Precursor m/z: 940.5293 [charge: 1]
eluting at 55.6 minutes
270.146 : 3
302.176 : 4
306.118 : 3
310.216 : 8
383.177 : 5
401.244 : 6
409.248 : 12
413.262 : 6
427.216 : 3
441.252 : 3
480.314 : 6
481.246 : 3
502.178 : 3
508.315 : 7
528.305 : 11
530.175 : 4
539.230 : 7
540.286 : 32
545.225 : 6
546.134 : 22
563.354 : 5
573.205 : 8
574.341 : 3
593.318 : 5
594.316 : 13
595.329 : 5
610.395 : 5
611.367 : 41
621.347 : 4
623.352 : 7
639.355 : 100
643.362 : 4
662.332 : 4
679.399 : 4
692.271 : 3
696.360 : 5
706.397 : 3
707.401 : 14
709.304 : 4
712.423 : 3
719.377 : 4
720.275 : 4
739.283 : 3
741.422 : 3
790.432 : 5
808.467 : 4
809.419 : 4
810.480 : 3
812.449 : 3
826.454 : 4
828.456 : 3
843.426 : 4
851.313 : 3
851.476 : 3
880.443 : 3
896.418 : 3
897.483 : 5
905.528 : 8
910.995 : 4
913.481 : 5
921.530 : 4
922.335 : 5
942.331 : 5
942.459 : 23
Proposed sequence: MPTPLVPSV [99%]
Chemical formula: C43H73N9O12S
Explained intensity: 43%
Protein match: Intersectin-2 (ITSN2, Q9NZM3)
Protein's organism: Homo sapiens
Precursor neutral mass: 939.522 Da
Matched peaks:
302.18: y3+
401.24: y4+
611.37: y6+
712.42: y7+
427.22: b4+
540.29: b5+
639.36: b6+
621.35: b6-H2O+
310.22: internal-PLV
409.25: internal-PTPL
508.32: internal-PTPLV

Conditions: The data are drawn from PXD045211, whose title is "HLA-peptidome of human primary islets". The sample material stems from Homo sapiens. Recorded for this sample: material: pancreatic islets; clinical group: non-diabetic donor; treatment: none (untreated); extract: HLA class I-bound peptides (W6/32 immunoprecipitation). The analysis was done without digesting the sample with a protease. Spectra were acquired on timsTOF SCP.